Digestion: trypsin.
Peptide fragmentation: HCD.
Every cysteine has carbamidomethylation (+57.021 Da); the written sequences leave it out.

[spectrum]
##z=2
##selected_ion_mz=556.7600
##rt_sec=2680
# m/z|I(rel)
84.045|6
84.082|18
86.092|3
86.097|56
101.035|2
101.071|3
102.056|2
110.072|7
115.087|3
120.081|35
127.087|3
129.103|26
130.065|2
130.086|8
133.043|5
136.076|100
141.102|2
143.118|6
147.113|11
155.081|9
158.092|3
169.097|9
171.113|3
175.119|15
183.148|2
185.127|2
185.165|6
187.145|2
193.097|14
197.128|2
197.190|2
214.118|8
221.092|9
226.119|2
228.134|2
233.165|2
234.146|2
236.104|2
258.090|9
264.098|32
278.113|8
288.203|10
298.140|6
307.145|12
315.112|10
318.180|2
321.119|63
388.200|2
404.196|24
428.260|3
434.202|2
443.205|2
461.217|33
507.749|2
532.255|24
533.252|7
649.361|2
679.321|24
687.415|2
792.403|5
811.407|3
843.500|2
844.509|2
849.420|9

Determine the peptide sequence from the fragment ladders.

Precursor: m/z 556.7600; charge: 2+; neutral mass: 1111.505 Da.

y ions read from the C-terminal end; the starting point is water plus a proton (19.018):
y1 147.113: +128.095 = K
y2 307.145: +160.032 = C(+57.02)
y3 404.196: +97.051 = P
y4 461.217: +57.021 = G
y5 532.255: +71.038 = A
y6 679.321: +147.066 = F
y7 792.403: +113.082 = L/I
y8 849.420: +57.017 = G
Step from the final y ion to the whole peptide (MH+): 263.09 = an unassigned stretch

b ions read from the N-terminal end; the starting point is a proton (1.007):
b1 101.035: +100.028 = G with the terminal +43.01
b2 264.098: +163.063 = Y
b3 321.119: +57.021 = G
b4 434.202: +113.083 = L/I

The matched sequence, (+43.01)-GYGLFAGPCK, has a theoretical mass of 1111.512 Da. The masses do not tell L from I, so that choice is not read from the ladders.

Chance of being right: 90%
Interpreted peaks: y1 (147.113) | y2 (307.145) | y3 (404.196) | y4 (461.217) | y5 (532.255) | y6 (679.321) | y7 (792.403) | y8 (849.420) | b1 (101.035) | b2 (264.098) | b3 (321.119) | b4 (434.202) | y1-18 (129.103) | y1-17 (130.086) | y4-18 (443.205) | a2 (236.104) | int(GP-28) (127.087) | int(GL-28) (143.118) | int(GP) (155.081) | int(GL) (171.113) | int(YG-28) (193.097) | int(YG) (221.092) | int(AGP) (226.119) | int(PC) (258.090) | int(GPC) (315.112) | int(GLF) (318.180) | imm. K-17 (84.082) | imm. L/I (86.097) | imm. F (120.081) | imm. C(cam) (133.043) | imm. Y (136.076)